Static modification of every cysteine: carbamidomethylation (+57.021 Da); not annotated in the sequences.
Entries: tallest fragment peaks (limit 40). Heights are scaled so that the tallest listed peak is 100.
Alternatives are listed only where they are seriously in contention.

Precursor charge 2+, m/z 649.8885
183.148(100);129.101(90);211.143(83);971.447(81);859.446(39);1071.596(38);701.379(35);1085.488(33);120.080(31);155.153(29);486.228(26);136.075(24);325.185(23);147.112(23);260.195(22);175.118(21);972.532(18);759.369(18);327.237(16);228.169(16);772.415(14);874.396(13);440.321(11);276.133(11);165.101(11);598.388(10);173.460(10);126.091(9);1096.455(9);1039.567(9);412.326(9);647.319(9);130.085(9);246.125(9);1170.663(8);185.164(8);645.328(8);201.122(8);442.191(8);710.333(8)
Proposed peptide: KVVISAPATGDIK
ID confidence: 99%
Not ruled out: none in contention
PTMs: none; Calculated monoisotopic mass: 1297.7606 Da; Precursor mass error: +1.5 ppm; Intensity explained: 48%; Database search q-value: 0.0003; Measured neutral mass: 1297.762 Da; Order not shown by the fragments: P7-D11
Matched peaks:
  129.10 y1-H2O
  130.09 y1-NH3
  147.11 y1
  211.14 b2-NH3
  228.17 b2
  260.20 y2
  327.24 b3
  412.33 a4
  440.32 b4
  442.19 int(PATGD)
  598.39 b6
  701.38 y7
  772.42 y8
  859.45 y9
  972.53 y10
  1039.57 b11
  1071.60 y11
  1170.66 y12

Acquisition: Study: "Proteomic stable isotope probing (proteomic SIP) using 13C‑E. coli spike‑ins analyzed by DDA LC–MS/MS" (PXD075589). Conditions of this sample: organism: mouse gut microbiome with Escherichia coli spike-in; material: feces peptides spiked with E. coli peptides; treatment: 13C-labeled E. coli peptide spike-in; dose: 50 atom% 13C. The peptides come from proteins digested with trypsin. Mass spectrometer Orbitrap Fusion, fragmentation HCD.